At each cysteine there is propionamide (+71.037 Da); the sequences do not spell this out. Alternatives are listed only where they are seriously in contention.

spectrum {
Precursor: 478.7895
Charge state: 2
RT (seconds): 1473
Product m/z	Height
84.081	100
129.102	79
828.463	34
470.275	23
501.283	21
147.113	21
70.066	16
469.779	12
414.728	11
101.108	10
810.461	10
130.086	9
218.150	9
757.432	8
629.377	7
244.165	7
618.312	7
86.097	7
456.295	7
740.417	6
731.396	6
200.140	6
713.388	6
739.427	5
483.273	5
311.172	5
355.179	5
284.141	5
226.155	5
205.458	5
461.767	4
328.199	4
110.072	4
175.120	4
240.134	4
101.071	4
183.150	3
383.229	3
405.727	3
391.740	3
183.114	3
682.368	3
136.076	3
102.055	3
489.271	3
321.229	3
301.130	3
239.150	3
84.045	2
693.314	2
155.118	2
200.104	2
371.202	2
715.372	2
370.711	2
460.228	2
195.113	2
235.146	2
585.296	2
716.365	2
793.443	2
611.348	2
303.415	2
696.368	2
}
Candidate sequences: {"KAQKPWAK": "secure, 99%"}
Formula: C45H73N13O10
Precursor error: +4.3 ppm
Share of listed intensity explained: 78%
Cleavages seen: 6 of 7
Residues the ladder does not order: P5-W6
Matched peaks: 147.113 y1+, 218.150 y2+, 501.283 y4+, 629.377 y5+, 757.432 y6+, 828.463 y7+, 200.140 b2+, 328.199 b3+, 456.295 b4+, 739.427 b6+, 810.461 b7+, 405.727 b7++, 129.102 y1-H2O+, 130.086 y1-NH3+, 483.273 y4-H2O+, 740.417 y6-NH3+, 370.711 y6-NH3++, 183.114 b2-NH3+, 311.172 b3-NH3+, 793.443 b7-NH3+, 101.108 a1+, 469.779 parent-H2O++, 470.275 parent-NH3++, 200.104 int(AQ), 226.155 int(KP), 284.141 int(PW), 355.179 int(PWA), 70.066 immonium P, 84.045 immonium Q-NH3, 84.081 immonium K-NH3, 101.071 immonium Q

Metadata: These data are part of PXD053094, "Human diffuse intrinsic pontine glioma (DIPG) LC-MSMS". This sample is of Homo sapiens origin. Experimental condition: material: anti-Flag immunoprecipitate from whole-cell lysate; extract: Flag affinity pull-down, SDS-PAGE gel bands. Cleaved with trypsin. Instrument: Q Exactive HF; fragmentation: HCD.